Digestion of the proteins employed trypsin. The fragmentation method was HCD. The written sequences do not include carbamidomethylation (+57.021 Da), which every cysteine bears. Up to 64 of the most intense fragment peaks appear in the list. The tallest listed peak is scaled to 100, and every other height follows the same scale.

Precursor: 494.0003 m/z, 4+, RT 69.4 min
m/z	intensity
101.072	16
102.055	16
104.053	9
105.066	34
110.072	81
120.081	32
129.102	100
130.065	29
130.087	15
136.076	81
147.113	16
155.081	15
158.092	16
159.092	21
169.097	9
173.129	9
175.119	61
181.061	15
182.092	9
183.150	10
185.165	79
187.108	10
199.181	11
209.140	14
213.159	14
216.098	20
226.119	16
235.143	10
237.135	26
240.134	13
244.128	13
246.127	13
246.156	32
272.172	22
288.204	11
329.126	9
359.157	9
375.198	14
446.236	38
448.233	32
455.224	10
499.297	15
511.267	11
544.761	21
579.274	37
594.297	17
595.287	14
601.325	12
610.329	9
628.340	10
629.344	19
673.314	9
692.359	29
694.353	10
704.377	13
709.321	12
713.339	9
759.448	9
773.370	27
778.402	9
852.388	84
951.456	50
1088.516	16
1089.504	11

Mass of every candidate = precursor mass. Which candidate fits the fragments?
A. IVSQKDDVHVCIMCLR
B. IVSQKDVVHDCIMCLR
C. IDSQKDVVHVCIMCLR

Answer: A
Matches (b and y ions) = 13 for A, 9 for B and 10 for C.

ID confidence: very strong
What each peak is:
175.119 y1
288.204 y2
448.233 y3
579.274 y4
692.359 y5
852.388 y6
951.456 y7
1088.516 y8
544.761 y8(2+)
594.297 y9(2+)
709.321 y11(2+)
773.370 y12(2+)
213.159 b2
158.092 y1-17
185.165 a2
169.097 int. VS-18
187.108 int. VS
209.140 int. VH-28
216.098 int. SQ
237.135 int. VH
244.128 int. KD
359.157 int. KDD
101.072 immonium Q
104.053 immonium M
110.072 immonium H